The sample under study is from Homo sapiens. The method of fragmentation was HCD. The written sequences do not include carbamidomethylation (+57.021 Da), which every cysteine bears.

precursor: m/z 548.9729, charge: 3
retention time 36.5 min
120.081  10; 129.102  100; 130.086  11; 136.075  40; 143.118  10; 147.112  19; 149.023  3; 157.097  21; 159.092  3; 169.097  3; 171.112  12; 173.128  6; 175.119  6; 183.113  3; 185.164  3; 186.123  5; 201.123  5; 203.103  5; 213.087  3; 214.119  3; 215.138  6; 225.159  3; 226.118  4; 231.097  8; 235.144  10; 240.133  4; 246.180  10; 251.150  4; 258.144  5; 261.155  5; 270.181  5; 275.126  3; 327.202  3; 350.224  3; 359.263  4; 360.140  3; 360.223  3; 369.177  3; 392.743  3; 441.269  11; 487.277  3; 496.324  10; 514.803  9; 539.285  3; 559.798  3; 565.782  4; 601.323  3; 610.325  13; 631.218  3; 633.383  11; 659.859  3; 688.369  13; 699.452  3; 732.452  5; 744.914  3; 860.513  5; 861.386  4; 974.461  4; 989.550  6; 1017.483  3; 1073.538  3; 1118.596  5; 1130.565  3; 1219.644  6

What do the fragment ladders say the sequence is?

From precursor m/z 548.9729 and charge 3+, the neutral mass comes to 1643.897 Da.

Here is the y series, read from the C-terminus and starting from water plus a proton (19.018):
y1 147.112: +128.094 = K
y2 246.180: +99.068 = V
y3 359.263: +113.083 = L/I
y4 496.324: +137.061 = H
y5 633.383: +137.059 = H
y6 732.452: +99.069 = V
y7 860.513: +128.061 = Q
y8 989.550: +129.037 = E
y9 1118.596: +129.046 = E
y10 1219.644: +101.048 = T
Difference between MH+ and the last y ion: 425.26 = a stretch that the mass alone does not identify

b series read N-terminus first; origin at a proton (1.007):
b? 157.097: +156.090 = perhaps R, or G + V (order unknown)
b? 270.181: +113.084 = L/I
b? 327.202: +57.021 = G

From b 327.202, y 1219.644 and the neutral mass: 99.07 = V

Partial sequence: {156.090}LGVTEEQVHHLVK. Leu and Ile weigh the same, so both are written L.

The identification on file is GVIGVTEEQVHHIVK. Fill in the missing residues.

GV weighs 156.090, for the gap of 156.090.
Calculated mass 1643.900 Da; observed 1643.897 Da.

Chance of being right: 0.99
Fragment matches:
147.112  y1
246.180  y2
359.263  y3
496.324  y4
633.383  y5
732.452  y6
860.513  y7
989.550  y8
1118.596  y9
559.798  y9++
1219.644  y10
610.325  y10++
659.859  y11++
688.369  y12++
744.914  y13++
157.097  b2
270.181  b3
327.202  b4
130.086  y1-NH3
601.323  y10-H2O++
129.102  a2
143.118  internal IG-CO
171.112  internal IG
173.128  internal VT-CO
183.113  internal VT-H2O
201.123  internal VT
203.103  internal TE-CO
213.087  internal TE-H2O
231.097  internal TE
240.133  internal GVT-H2O
251.150  internal HI
258.144  internal GVT
275.126  internal HH
360.140  internal TEE
487.277  internal VHHI